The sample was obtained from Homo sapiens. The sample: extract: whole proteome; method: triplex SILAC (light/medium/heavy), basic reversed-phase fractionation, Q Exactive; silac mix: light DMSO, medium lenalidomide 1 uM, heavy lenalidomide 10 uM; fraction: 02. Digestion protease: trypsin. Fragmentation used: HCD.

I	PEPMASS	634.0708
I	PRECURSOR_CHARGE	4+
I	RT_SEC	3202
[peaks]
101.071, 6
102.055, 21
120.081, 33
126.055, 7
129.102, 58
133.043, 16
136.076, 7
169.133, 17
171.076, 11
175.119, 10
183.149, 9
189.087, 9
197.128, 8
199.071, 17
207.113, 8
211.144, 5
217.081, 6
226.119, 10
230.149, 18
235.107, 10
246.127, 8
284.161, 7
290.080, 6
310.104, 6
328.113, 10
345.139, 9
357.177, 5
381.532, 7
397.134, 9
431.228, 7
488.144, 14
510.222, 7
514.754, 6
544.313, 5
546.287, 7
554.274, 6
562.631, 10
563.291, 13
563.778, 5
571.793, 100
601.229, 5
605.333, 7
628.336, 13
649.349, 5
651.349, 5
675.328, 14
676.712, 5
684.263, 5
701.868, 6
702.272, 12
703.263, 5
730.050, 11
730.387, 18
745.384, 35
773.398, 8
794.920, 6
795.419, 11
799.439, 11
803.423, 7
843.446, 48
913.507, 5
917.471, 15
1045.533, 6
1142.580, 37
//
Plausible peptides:
* ESEC(cam)ITKPVSFLPQNKEEIER - secure, 99%
Error: +0.4 ppm
Matched intensity: 75%
Bond coverage: 16 of 20
Taxon: Homo sapiens
Precursor neutral mass: 2532.254 Da
Labelled peaks: 101.07 = imm Q; 102.06 = a1; 120.08 = imm F; 133.04 = imm C(cam); 169.13 = int. PV-CO; 175.12 = y1; 183.15 = int. LP-CO; 189.09 = a2; 197.13 = int. PV; 199.07 = b2-H2O; 207.11 = int. SF-CO; 211.14 = int. LP; 217.08 = b2; 226.12 = int. PQ; 230.15 = int. TK; 235.11 = int. SF; 284.16 = int. PVS; 290.08 = int. EC(cam); 328.11 = b3-H2O; 381.53 = y9^3+; 431.23 = int. PVSF; 488.14 = b4-H2O; 514.75 = y8-NH3^2+; 544.31 = int. PVSFL; 546.29 = y4; 562.63 = y14^3+; 571.79 = y9^2+; 601.23 = b5-H2O; 605.33 = y15^3+; 628.34 = y10^2+; 675.33 = y5; 676.71 = y17^3+; 701.87 = y11^2+; 702.27 = b6-H2O; 730.05 = y18^3+; 730.39 = y18^3+ iso1; 745.38 = y12^2+; 794.92 = y13^2+; 803.42 = y6; 843.45 = y14^2+; 917.47 = y7; 1045.53 = y8; 1142.58 = y9